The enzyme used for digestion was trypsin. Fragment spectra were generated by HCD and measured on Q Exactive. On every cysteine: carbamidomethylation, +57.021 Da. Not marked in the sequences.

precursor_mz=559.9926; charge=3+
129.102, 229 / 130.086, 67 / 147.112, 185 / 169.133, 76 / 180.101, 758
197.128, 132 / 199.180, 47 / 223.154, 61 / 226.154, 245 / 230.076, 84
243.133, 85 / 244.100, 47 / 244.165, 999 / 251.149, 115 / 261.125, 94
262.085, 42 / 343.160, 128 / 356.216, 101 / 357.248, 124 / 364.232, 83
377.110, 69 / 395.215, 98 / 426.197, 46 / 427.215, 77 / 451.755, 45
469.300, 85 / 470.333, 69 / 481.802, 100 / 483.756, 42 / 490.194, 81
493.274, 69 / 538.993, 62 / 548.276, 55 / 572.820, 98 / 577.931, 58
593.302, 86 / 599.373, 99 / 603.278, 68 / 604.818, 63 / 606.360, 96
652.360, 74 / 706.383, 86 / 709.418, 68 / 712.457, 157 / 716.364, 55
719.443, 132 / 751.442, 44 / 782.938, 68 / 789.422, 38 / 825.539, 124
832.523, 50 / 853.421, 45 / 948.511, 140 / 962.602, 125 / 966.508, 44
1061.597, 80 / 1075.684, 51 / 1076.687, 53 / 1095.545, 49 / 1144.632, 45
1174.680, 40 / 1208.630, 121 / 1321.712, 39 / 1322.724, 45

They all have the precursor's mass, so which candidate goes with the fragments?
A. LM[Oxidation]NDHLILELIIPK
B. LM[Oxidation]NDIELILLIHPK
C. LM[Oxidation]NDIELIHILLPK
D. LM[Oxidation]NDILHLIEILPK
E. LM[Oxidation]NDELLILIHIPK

Candidate D, LM[Oxidation]NDILHLIEILPK. Per candidate, the matched b and y ions number 19 for A, 8 for B, 15 for C, 23 for D and 8 for E.

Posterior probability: 99%
Marked peaks: 147.112 y1, 244.165 y2, 357.248 y3, 470.333 y4, 599.373 y5, 712.457 y6, 825.539 y7, 962.602 y8, 481.802 y8++, 1075.684 y9, 709.418 y12++, 782.938 y13++, 261.125 b2, 490.194 b4, 603.278 b5, 716.364 b6, 853.421 b7, 427.215 b7++, 966.508 b8, 483.756 b8++, 1208.630 b10, 604.818 b10++, 1321.712 b11, 129.102 y1-H2O, 130.086 y1-NH3, 226.154 y2-H2O, 197.128 b2-CH4SO, 426.197 b4-CH4SO, 789.422 b7-CH4SO, 1144.632 b10-CH4SO, 652.360 b11-H2O++, 223.154 int(LH-CO), 230.076 int(ND), 243.133 int(IE), 251.149 int(LH), 262.085 int(M[Oxidation]N), 343.160 int(NDI), 356.216 int(LIE), 364.232 int(ILH), 377.110 int(M[Oxidation]ND), 469.300 int(LIEI), 493.274 int(HLIE), 1076.687 y9 isotope, 1322.724 b11 isotope